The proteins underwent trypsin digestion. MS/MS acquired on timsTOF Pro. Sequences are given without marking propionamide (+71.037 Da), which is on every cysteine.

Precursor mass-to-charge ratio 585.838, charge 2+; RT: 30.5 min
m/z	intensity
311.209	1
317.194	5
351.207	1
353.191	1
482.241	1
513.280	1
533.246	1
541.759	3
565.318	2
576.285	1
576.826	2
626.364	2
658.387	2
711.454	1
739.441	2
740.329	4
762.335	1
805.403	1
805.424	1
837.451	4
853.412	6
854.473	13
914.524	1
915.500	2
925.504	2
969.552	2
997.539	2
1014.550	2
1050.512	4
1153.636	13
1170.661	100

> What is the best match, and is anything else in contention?
RVQELLDAAR
Match confidence: 99%

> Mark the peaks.
mz,ion
317.194,y3
513.280,b4
576.826,prec-18^2
626.364,b5
658.387,y6
711.454,a6
739.441,b6
837.451,b7-17
854.473,b7
915.500,y8
925.504,b8
997.539,y9-17
1014.550,y9
1170.661,prec

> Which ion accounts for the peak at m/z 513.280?
Ion: b4. m/z: 513.280. Corresponds to the first 4 residues (RVQE), charge 1+.

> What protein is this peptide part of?
E3 ubiquitin-protein ligase LRSAM1 (LRSAM1, Q6UWE0), residues 625 to 634.

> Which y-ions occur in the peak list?
y3, y6, y8 and y9.

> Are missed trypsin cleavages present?
Yes, 1; the enzyme did not cut after R1.